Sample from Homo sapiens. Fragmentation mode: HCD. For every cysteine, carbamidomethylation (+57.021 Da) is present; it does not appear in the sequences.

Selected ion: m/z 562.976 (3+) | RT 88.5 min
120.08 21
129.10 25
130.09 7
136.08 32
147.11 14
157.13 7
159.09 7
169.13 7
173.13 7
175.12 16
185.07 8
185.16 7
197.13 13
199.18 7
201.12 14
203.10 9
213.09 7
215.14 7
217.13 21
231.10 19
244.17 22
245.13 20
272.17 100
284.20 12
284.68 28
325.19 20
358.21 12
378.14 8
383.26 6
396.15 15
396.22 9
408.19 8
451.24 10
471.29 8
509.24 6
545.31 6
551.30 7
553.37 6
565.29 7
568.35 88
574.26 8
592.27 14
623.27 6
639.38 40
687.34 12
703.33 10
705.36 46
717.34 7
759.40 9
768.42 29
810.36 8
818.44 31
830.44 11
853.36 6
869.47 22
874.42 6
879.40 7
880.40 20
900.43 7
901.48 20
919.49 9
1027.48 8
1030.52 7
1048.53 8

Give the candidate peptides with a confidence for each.
DEHPILLTEAPLNPK, secure

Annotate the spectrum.
568.35 (y5); 705.36 (b6); 639.38 (y6); 818.44 (b7); 768.42 (y7); 284.68 (y5(2+)); 129.10 (y1-18); 244.17 (y2); 869.47 (y8); 901.48 (b8-18); 325.19 (internal PLN); 231.10 (internal TE); 592.27 (b5); 147.11 (y1); 197.13 (internal LT-18); 687.34 (b6-18); 358.21 (y3); 451.24 (b8-18(2+)); 396.22 (internal APLN); 919.49 (b8); 203.10 (internal TE-28); 1048.53 (b9); 574.26 (b5-18); 471.29 (y4); 215.14 (internal LT); 213.09 (internal TE-18); 1030.52 (b9-18); 130.09 (y1-17)